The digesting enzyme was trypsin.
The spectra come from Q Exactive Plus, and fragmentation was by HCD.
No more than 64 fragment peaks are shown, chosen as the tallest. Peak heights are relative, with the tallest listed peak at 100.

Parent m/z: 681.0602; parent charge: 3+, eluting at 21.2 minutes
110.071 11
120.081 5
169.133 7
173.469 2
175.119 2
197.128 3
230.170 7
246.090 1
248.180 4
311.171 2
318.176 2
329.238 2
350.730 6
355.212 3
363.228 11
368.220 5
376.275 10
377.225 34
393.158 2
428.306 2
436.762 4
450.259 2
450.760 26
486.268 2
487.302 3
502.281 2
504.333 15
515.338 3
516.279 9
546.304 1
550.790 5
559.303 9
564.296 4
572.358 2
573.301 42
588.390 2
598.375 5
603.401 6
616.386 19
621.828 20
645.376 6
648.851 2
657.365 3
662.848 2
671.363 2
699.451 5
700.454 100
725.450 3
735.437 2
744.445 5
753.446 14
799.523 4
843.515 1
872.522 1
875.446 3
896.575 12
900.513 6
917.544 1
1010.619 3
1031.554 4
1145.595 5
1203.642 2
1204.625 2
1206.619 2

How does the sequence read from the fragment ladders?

The neutral mass of the precursor (m/z 681.0602, 3+) is 2040.159 Da.

y series, C-terminal residue first, counted from water plus a proton (19.018):
y1 376.275: +357.257 = K(+229.16)
y2 504.333: +128.058 = Q
y3 603.401: +99.068 = V
y4 700.454: +97.053 = P
y5 799.523: +99.069 = V
y6 896.575: +97.052 = P
y7 1010.619: +114.044 = N
MH+ - last y ion: 1030.55 = a gap (residues unknown)

The b series goes from the N-terminus, and its starting value is a proton (1.007):
b1 329.238: +328.231 = V with the terminal +229.16
b2 428.306: +99.068 = V
b3 515.338: +87.032 = S
b4 616.386: +101.048 = T
b5 753.446: +137.060 = H
b6 900.513: +147.067 = F
b7 1031.554: +131.041 = M
b8 1145.595: +114.041 = N

Match = [TMT6plex]-VVSTHFMNPVPVQK[TMT6plex], mass (calc.) = 2040.160 Da.

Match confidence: 0.99
Annotated peaks: y1 +K[TMT6plex] = 376.275 | y2 +Q = 504.333 | y3 +V = 603.401 | y4 +P = 700.454 | y4++ = 350.730 | y5 +V = 799.523 | y6 +P = 896.575 | y7 +N = 1010.619 | b1 +[TMT6plex]-V = 329.238 | b2 +V = 428.306 | b3 +S = 515.338 | b4 +T = 616.386 | b5 +H = 753.446 | b5++ = 377.225 | b6 +F = 900.513 | b6++ = 450.760 | b7 +M = 1031.554 | b7++ = 516.279 | b8 +N = 1145.595 | b8++ = 573.301 | b9++ +P = 621.828 | b10++ +V = 671.363 | y2-NH3 = 487.302 | b4-H2O = 598.375 | b5-H2O = 735.437 | b5-H2O++ = 368.220 | b8-H2O++ = 564.296 | b10-NH3++ = 662.848 | a4 = 588.390 | a5 = 725.450 | a6 = 872.522 | internal PV-CO = 169.133 | internal PV = 197.128 | internal MN = 246.090 | internal NPV = 311.171 | internal FMN = 393.158 | H immonium = 110.071 | F immonium = 120.081 | cleaved tag = 230.170